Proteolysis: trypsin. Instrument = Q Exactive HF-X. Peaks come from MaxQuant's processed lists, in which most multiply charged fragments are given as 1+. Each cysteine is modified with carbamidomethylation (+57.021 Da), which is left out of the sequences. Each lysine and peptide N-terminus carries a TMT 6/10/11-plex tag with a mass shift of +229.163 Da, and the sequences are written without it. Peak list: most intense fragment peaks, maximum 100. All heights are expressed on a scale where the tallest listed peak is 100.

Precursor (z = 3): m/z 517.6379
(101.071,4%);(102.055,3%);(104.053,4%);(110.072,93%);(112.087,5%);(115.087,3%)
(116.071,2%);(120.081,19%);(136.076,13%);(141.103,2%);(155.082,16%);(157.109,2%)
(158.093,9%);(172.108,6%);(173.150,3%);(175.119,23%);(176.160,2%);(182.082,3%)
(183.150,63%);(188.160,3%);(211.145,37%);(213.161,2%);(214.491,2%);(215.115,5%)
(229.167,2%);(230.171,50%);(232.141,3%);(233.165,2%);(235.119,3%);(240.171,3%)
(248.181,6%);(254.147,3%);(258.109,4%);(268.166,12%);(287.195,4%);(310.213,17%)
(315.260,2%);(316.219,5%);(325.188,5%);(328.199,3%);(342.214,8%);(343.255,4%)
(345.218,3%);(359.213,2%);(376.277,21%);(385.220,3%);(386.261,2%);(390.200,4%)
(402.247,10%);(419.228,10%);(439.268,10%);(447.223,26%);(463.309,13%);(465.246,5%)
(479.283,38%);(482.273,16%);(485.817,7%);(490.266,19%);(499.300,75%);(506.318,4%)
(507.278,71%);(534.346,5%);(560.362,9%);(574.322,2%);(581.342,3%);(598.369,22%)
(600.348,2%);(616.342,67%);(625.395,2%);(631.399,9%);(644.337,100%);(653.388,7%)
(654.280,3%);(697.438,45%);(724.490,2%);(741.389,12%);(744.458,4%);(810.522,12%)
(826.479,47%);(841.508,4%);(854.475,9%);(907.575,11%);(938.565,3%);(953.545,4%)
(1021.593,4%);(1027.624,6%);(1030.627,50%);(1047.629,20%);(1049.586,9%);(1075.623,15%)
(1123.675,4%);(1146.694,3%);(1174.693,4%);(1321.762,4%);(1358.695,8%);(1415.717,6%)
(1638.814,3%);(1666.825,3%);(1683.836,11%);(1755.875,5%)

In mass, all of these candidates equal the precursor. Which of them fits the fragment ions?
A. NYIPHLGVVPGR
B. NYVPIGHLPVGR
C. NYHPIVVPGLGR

C. Ion matches (b and y): 5 for A, 3 for B and 13 for C.

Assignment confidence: very strong, 99%
Peak identities:
* 110.072 = imm(H)
* 112.087 = imm(R-NH3)
* 136.076 = imm(Y)
* 155.082 = internal PG
* 157.109 = y1-H2O
* 158.093 = y1-NH3
* 175.119 = y1
* 183.150 = internal PI-CO
* 211.145 = internal PI
* 213.161 = internal IV
* 215.115 = y2-NH3
* 230.171 = whole tag
* 232.141 = y2
* 235.119 = internal HP
* 268.166 = internal PGL
* 310.213 = internal PIV
* 316.219 = a1
* 325.188 = internal PGLG
* 328.199 = y3-NH3
* 385.220 = y4-NH3
* 402.247 = y4
* 419.228 = b5-NH3++
* 479.283 = a2
* 482.273 = y5-NH3
* 499.300 = y5
* 507.278 = b2
* 581.342 = y6-NH3
* 598.369 = y6
* 616.342 = a3
* 644.337 = b3
* 697.438 = y7
* 741.389 = b4
* 810.522 = y8
* 826.479 = a5
* 854.475 = b5
* 907.575 = y9
* 953.545 = b6